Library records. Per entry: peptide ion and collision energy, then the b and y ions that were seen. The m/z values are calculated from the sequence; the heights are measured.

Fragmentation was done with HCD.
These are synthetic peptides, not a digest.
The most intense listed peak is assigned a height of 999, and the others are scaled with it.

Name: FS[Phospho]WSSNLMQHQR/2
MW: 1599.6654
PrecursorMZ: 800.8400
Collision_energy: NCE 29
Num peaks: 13
175.119 250 y1
303.178 500 y2
440.236 889 y3
507.251 150 y8^2+
550.767 210 y9^2+
568.295 739 y4
643.807 310 y10^2+
699.336 999 y5
727.306 100 y11^2+
812.420 539 y6
926.463 440 y7
1013.495 759 y8
1100.527 889 y9

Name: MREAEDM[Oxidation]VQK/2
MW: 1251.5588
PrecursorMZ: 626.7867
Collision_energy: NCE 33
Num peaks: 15
147.113 320 y1
275.171 260 y2
288.149 60 b2
366.653 100 b6^2+
374.240 80 y3
440.170 280 b7^2+
488.229 50 b4
521.275 110 y4
617.271 160 b5
636.302 60 y5
732.298 999 b6
879.333 649 b7
965.424 50 y8
978.402 450 b8
1106.460 210 b9

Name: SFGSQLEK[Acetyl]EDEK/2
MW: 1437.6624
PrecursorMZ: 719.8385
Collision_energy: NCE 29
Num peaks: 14
147.113 280 y1
235.108 480 b2
276.155 170 y2
292.129 250 b3
379.161 60 b4
391.182 100 y3
520.225 240 y4
620.304 80 b6
690.330 480 y5
819.373 649 y6
932.457 859 y7
1060.516 290 y8
1147.548 210 y9
1204.569 999 y10

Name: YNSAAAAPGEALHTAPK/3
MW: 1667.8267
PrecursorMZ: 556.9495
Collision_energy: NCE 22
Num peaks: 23
244.166 60 y2
278.114 529 b2
315.203 20 y3
365.146 120 b3
369.219 20 y7^2+
416.250 20 y4
436.183 40 b4
507.220 30 b5
510.777 739 y10^2+
546.296 360 y11^2+
553.309 40 y5
578.257 20 b6
581.814 420 y12^2+
617.333 709 y13^2+
649.294 20 b7
652.852 300 y14^2+
666.393 20 y6
696.367 999 y15^2+
737.430 30 y7
753.389 210 y16^2+
923.495 30 y9
1020.547 370 y10
1091.584 40 y11

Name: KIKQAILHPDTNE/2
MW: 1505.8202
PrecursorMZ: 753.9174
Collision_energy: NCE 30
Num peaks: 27
148.060 20 y1
242.186 170 b2
262.103 60 y2
363.151 100 y3
370.281 100 b3
466.806 70 b8^2+
478.178 30 y4
498.340 50 b4
515.332 20 b9^2+
569.377 70 b5
572.846 230 b10^2+
575.231 999 y5
623.369 90 b11^2+
633.328 270 y11^2+
680.391 170 b12^2+
682.461 150 b6
689.870 100 y12^2+
712.290 260 y6
795.545 200 b7
825.374 120 y7
932.604 679 b8
938.458 90 y8
1009.495 160 y9
1137.553 110 y10
1144.684 40 b10
1265.648 150 y11
1378.733 30 y12

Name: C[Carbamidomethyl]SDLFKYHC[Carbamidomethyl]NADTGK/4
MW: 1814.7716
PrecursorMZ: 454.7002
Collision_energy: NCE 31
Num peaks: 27
147.113 450 y1
204.134 470 y2
248.070 140 b2
305.182 999 y3
351.160 30 b8^3+
363.097 559 b3
383.163 100 y7^2+
420.209 410 y4
442.518 40 b10^3+
447.540 30 y11^3+
451.693 200 y8^2+
476.181 130 b4
485.235 140 y12^3+
491.246 290 y5
523.577 110 y13^3+
526.237 100 b8^2+
533.225 210 y9^2+
552.588 190 y14^3+
597.272 320 y10^2+
605.289 180 y6
663.274 100 b10^2+
670.806 380 y11^2+
727.348 40 y12^2+
756.306 40 b12^2+
765.320 220 y7
902.378 100 y8
1065.442 40 y9

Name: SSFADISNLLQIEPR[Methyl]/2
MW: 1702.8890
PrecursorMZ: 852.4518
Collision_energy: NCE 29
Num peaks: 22
189.135 30 y1
286.187 400 y2
322.140 110 b3
393.177 80 b4
415.230 310 y3
508.204 220 b5
528.314 170 y4
621.288 100 b6
656.373 340 y5
708.320 40 b7
769.457 470 y6
822.363 20 b8
882.541 160 y7
935.447 130 b9
996.584 270 y8
1048.531 30 b10
1083.616 999 y9
1176.589 30 b11
1196.700 230 y10
1289.674 20 b12
1311.727 340 y11
1382.764 120 y12

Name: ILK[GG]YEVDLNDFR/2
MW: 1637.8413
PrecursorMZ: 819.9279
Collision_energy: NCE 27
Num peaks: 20
175.119 40 y1
227.175 70 b2
322.187 250 y2
437.214 30 y3
469.313 470 b3
551.257 80 y4
632.377 100 b4
664.341 150 y5
706.844 739 y10^2+
761.419 80 b5
763.386 280 y11^2+
779.368 280 y6
860.488 80 b6
878.437 280 y7
975.515 40 b7
1007.479 480 y8
1088.599 30 b8
1170.543 999 y9
1317.668 40 b10
1412.680 190 y10

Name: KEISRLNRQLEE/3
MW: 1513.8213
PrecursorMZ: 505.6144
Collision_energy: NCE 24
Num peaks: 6
148.060 150 y1
258.145 20 b2
572.807 80 y9^2+
619.870 10 b10^2+
629.349 450 y10^2+
693.870 999 y11^2+

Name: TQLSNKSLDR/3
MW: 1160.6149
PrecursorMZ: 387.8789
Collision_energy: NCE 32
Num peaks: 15
175.119 450 y1
202.119 30 y3^2+
230.114 270 b2
245.635 10 y4^2+
290.146 170 y2
309.682 70 y5^2+
343.198 20 b3
366.704 100 y6^2+
403.230 310 y3
410.220 300 y7^2+
466.762 160 y8^2+
490.262 999 y4
618.357 260 y5
732.400 170 y6
819.432 250 y7

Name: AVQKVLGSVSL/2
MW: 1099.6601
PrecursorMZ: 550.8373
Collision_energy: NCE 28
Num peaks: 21
132.102 220 y1
171.113 170 b2
219.134 999 y2
299.171 110 b3
318.202 50 y3
392.240 60 b8^2+
427.266 50 b4
441.774 10 b9^2+
462.256 50 y5
465.785 30 y9^2+
485.290 110 b10^2+
515.319 20 y10^2+
526.335 180 b5
575.340 40 y6
639.419 240 b6
674.408 20 y7
696.440 90 b7
783.472 330 b8
802.503 100 y8
882.541 330 b9
930.562 170 y9

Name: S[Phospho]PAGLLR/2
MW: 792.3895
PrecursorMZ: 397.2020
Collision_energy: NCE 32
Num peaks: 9
175.119 180 y1
265.058 20 b2
288.203 80 y2
313.703 200 y6^2+
336.096 20 b3
401.287 60 y3
458.309 999 y4
529.346 480 y5
626.398 100 y6

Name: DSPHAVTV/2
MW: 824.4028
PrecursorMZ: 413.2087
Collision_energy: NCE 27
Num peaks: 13
118.086 939 y1
203.066 270 b2
219.134 899 y2
254.611 10 b5^2+
304.145 50 b6^2+
312.179 10 y6^2+
354.669 160 b7^2+
437.178 240 b4
508.215 869 b5
526.298 30 y5
607.283 999 b6
623.351 380 y6
708.331 639 b7